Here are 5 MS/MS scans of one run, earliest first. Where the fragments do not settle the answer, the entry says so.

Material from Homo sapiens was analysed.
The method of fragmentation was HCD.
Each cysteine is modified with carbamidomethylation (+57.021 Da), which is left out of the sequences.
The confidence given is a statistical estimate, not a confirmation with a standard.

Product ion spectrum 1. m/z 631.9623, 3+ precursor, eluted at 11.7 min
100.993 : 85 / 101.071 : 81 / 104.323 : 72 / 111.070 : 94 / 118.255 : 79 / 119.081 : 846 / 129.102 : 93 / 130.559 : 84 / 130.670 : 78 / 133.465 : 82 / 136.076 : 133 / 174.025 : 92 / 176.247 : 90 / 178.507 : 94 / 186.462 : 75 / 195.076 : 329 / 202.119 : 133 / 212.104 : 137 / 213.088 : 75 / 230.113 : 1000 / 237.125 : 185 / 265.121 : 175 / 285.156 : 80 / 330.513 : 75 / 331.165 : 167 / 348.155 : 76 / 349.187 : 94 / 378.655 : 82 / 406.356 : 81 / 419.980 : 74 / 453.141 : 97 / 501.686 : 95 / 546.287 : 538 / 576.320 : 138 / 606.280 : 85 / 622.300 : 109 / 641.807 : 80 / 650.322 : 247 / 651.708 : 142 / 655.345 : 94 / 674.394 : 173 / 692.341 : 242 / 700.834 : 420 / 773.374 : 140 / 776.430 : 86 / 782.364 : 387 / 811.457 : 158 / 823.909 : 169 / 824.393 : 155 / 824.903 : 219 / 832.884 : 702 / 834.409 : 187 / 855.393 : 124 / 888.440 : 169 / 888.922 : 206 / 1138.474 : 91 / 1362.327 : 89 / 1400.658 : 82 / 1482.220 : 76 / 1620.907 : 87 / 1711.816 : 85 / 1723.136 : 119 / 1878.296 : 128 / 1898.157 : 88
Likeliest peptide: TQTYTCN(+0.98)VNHKPSNTK [low] / TQTYTCNVN(+0.98)HKPSNTK [very low]
Localization is not certain.
Measured neutral mass: 1892.865 Da
Peak labels (first sequence):
546.287	y5
674.394	y6
811.457	y7
650.322	y11++
1400.658	y12
700.834	y12++
782.364	y13++
832.884	y14++
230.113	b2
331.165	b3
129.102	y1-H2O
641.807	y11-NH3++
773.374	y13-H2O++
212.104	b2-H2O
213.088	b2-NH3
202.119	a2
101.071	imm. Q
136.076	imm. Y

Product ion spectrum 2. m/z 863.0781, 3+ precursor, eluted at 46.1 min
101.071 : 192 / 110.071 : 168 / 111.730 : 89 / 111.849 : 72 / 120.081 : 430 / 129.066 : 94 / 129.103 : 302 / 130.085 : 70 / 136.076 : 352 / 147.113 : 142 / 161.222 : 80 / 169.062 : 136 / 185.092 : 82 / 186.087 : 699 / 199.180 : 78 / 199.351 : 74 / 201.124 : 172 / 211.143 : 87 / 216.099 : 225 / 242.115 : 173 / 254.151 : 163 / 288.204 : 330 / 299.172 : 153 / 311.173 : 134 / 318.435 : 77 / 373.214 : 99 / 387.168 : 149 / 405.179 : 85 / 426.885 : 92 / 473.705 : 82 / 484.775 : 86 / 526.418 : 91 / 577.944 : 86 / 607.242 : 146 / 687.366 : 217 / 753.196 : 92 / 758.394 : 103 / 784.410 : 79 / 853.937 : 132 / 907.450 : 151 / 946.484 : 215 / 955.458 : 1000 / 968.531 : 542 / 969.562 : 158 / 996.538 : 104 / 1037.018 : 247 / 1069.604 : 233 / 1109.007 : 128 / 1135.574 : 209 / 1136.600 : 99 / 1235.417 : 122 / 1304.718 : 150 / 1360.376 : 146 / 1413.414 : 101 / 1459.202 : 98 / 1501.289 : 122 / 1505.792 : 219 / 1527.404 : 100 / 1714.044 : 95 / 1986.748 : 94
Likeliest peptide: GQLSQYPGSYSDFSTPLAHFDLR at M+1 [medium] / GQLSQ(+0.98)YPGSYSDFSTPLAHFDLR [very low]
Deamidation and a 13C precursor both add about 1 Da.
Measured neutral mass: 2586.212 Da (M+1 peak)
Peak labels (first sequence):
288.204	y2
687.366	y5
758.394	y6
968.531	y8
484.775	y8++
955.458	y17++
186.087	b2
299.172	b3
169.062	b2-NH3
201.124	int LS
211.143	int PL
216.099	int SQ
242.115	int PGS
405.179	int YPGS
101.071	imm. Q
110.071	imm. H
120.081	imm. F
136.076	imm. Y

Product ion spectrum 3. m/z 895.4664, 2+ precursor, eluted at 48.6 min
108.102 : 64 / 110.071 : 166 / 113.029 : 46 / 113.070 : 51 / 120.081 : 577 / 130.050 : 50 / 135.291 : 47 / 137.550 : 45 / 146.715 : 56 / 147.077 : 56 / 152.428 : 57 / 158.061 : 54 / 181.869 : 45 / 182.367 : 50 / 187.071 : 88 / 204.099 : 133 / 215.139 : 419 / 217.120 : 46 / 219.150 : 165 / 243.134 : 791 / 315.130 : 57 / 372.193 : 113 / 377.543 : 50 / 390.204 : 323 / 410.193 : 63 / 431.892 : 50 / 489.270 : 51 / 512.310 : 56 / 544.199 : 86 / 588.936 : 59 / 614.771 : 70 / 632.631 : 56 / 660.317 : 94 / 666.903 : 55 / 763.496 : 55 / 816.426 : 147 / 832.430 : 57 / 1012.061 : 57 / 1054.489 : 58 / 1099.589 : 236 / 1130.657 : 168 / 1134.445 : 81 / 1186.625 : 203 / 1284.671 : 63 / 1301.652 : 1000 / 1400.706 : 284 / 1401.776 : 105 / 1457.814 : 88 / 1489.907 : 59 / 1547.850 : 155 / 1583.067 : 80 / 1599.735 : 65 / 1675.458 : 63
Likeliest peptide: ELFVDSGLLRPMVEGQ [fairly high]
Measured neutral mass: 1788.918 Da
Peak labels:
147.077	y1
204.099	y2
1099.589	y10
1186.625	y11
1301.652	y12
1400.706	y13
243.134	b2
390.204	b3
489.270	b4
130.050	y1-NH3
187.071	y2-NH3
315.130	y3-H2O
372.193	b3-H2O
215.139	a2
120.081	imm. F

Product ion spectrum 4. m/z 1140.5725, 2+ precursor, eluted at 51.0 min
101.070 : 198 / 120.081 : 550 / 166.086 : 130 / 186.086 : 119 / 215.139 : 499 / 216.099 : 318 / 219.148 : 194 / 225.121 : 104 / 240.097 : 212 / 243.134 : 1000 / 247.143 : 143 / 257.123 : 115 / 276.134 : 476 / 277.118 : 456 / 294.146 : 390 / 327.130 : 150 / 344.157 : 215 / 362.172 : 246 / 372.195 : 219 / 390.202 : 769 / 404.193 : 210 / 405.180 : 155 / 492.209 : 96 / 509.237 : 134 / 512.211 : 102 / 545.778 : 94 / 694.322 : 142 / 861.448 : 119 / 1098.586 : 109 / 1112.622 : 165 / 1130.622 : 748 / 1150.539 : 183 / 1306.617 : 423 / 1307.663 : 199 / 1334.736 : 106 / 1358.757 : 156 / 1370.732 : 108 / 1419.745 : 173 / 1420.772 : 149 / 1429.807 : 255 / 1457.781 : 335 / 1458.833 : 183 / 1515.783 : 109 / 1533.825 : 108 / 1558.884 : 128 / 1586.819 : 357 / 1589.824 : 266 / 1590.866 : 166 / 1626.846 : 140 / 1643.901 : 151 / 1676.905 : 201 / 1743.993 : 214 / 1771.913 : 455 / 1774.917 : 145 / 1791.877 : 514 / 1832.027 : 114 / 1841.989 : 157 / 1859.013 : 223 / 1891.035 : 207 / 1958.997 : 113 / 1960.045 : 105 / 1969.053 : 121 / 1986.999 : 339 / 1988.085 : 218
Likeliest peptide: ELFVDSGLLRPMVEGQSQQF [high]
Measured neutral mass: 2279.130 Da
Peak labels:
166.086	y1
294.146	y2
509.237	y4
694.322	y6
1150.539	y10
1306.617	y11
1589.824	y14
1791.877	y16
243.134	b2
390.202	b3
861.448	b8
1130.622	b10
1457.781	b13
1586.819	b14
1771.913	b16
1986.999	b18
276.134	y2-H2O
277.118	y2-NH3
404.193	y3-H2O
405.180	y3-NH3
492.209	y4-NH3
1515.783	y13-NH3
225.121	b2-H2O
372.195	b3-H2O
1112.622	b10-H2O
1626.846	b15-NH3
215.139	a2
1958.997	a18
186.086	int GQ
216.099	int QS
219.148	int FV-CO
247.143	int FV
257.123	int QQ
344.157	int QSQ
362.172	int FVD
101.070	imm. Q
120.081	imm. F

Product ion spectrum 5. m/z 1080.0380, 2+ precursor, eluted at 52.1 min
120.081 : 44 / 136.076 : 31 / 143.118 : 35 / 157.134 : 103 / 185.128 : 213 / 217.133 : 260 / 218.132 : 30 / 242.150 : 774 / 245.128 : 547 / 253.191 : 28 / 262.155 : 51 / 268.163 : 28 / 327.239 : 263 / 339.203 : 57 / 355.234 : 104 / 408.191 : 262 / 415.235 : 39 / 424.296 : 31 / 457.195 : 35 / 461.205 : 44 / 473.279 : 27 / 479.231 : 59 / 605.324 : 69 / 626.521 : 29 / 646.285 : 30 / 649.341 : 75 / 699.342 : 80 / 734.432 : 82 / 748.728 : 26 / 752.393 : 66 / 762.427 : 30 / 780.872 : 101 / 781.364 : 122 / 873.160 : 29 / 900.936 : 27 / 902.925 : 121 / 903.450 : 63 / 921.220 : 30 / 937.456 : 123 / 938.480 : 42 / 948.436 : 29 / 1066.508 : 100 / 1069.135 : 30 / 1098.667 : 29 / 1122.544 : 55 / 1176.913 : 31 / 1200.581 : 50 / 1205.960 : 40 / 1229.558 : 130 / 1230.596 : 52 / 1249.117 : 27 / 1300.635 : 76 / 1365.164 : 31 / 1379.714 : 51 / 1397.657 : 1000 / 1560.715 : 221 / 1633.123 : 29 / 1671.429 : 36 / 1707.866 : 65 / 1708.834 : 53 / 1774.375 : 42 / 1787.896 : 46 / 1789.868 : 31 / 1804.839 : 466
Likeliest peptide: ALGLPFYPAYEGQFSLEEK [high]
Measured neutral mass: 2158.061 Da
Peak labels:
605.324	y5
752.393	y6
937.456	y8
1066.508	y9
1229.558	y10
1397.657	y12
699.342	y12++
1560.715	y13
780.872	y13++
1804.839	y15
902.925	y15++
185.128	b2
242.150	b3
355.234	b4
762.427	b7
157.134	a2
327.239	a4
217.133	int PF-CO
245.128	int PF
268.163	int GLP
408.191	int PFY
415.235	int GLPF
461.205	int PAYE
479.231	int FYPA
646.285	int PAYEGQ
120.081	imm. F
136.076	imm. Y